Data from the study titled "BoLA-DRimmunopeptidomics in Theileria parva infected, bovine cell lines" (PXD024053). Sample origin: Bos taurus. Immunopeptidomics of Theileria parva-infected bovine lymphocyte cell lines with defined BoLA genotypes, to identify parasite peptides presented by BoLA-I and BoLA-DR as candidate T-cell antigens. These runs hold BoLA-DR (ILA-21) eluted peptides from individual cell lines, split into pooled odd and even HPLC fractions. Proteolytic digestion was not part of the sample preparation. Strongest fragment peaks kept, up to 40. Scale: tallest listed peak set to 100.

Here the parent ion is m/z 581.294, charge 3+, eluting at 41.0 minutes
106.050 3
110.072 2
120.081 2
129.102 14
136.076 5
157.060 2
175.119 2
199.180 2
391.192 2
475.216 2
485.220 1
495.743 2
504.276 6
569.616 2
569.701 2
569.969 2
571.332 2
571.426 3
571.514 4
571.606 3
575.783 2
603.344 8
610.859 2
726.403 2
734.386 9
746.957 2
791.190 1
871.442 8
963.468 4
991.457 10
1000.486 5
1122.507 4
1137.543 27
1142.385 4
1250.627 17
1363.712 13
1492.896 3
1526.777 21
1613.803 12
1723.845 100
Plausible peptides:
* QSYLIHEHMVITDR, 99%
Mods: none; Calculated mass: 1740.8617 Da; Explained intensity: 49%; From protein: Integral membrane protein 2B (ITM2B, Q3T0P7); Position in protein: 195-208; Organism: Bos taurus
Peak identities:
ion	m/z
imm H	110.07
imm Y	136.08
y1	175.12
y3	391.19
b4-NH3	475.22
b8-H2O 2+	495.74
y4	504.28
y5	603.34
y6	734.39
p 2+	871.44
b8-NH3	991.46
y8	1000.49
b9-NH3	1122.51
y9	1137.54
y10	1250.63
y11	1363.71
y12	1526.78
y13	1613.80